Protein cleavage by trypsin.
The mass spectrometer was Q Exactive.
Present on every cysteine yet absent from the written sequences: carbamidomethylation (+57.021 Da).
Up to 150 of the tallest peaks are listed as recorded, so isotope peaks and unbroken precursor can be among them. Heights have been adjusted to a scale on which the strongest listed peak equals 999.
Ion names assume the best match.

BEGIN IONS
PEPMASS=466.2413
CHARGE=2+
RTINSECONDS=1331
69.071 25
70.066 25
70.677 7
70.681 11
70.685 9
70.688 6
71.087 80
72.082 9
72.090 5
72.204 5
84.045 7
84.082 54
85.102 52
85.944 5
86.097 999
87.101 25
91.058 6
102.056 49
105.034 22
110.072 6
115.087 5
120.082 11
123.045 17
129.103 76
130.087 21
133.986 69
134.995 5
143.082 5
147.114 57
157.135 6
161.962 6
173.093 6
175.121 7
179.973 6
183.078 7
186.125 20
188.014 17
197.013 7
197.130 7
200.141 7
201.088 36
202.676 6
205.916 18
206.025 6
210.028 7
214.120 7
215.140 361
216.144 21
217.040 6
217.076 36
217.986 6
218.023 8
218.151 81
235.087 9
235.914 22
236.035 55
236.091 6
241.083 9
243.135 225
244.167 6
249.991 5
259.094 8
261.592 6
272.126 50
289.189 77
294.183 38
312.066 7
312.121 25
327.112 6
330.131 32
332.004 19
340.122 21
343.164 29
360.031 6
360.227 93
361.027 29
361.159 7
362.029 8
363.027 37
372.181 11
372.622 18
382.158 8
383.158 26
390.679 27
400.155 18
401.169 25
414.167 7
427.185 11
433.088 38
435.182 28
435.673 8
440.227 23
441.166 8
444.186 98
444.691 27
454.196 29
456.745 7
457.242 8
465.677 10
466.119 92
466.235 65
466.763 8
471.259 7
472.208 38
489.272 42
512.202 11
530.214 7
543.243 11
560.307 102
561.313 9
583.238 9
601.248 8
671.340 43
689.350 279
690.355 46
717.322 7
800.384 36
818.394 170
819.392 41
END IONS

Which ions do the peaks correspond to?
147.114,y(1) +K
218.151,y(2) +A
289.189,y(3) +A
360.227,y(4) +A
489.272,y(5) +E
560.307,y(6) +A
689.350,y(7) +E
818.394,y(8) +E
243.135,b(2) +IE
372.181,b(3) +E
129.103,y(1)-18
130.087,y(1)-17
200.141,y(2)-18
471.259,y(5)-18
671.340,y(7)-18
800.384,y(8)-18
215.140,a(2)
457.242,p-18(2+)
115.087,int AA-28
143.082,int AA
173.093,int EA-28
183.078,int EA-18
201.088,int EA
214.120,int AAA
241.083,int EE-18
259.094,int EE
272.126,int AEA
312.121,int EEA-18
330.131,int EEA
343.164,int AEAA
401.169,int EAEA
84.045,imm. E-18
84.082,imm. K-17
86.097,imm. L/I
102.056,imm. E
87.101,imm. L/I+i
216.144,a(2)+i
561.313,y(6)+i
690.355,y(7)+i
819.392,y(8)+i

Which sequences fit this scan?
IEEAEAAAK, confident